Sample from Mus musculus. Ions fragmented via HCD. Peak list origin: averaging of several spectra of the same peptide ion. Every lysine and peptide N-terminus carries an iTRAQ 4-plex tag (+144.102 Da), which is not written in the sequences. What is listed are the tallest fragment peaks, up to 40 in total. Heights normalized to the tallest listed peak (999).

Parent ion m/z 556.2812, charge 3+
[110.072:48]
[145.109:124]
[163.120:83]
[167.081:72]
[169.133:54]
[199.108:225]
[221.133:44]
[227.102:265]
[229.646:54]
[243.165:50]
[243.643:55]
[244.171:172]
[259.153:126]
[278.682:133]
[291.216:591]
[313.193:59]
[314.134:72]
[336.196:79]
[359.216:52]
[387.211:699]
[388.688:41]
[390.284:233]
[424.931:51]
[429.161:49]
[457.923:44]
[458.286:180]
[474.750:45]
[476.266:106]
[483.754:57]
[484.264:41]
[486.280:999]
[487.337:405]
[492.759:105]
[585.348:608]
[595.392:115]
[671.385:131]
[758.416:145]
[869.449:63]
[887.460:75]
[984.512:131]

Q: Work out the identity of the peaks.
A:
b_3 486.280
b_2 387.211
b_4 585.348
y_1 291.216
y_3 487.337
internal-PE 227.102
y_2 390.284
internal-PE-CO 199.108
a_3 458.286
y_3++ 244.171
y_6-H3PO4 758.416
y_4-H3PO4++ 278.682
y_5-H3PO4 671.385
y_8-H3PO4 984.512
b_1 259.153
cleaved tag 145.109
y_8-H3PO4++ 492.759
y_5-H3PO4++ 336.196
y_7-H3PO4 887.460
internal-PES 314.134
a_2 359.216
internal-PESD 429.161

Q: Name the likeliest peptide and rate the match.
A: NQVVPESDS(ph)PVK - 98%

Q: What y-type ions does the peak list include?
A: y1, y2 and y3.

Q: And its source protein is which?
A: DNA ligase 1 (Lig1, P37913), residues 43 to 54.

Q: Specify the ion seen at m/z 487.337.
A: The signal at m/z 487.337 corresponds to y_3, namely the last 3 residues (PVK), charge 1+.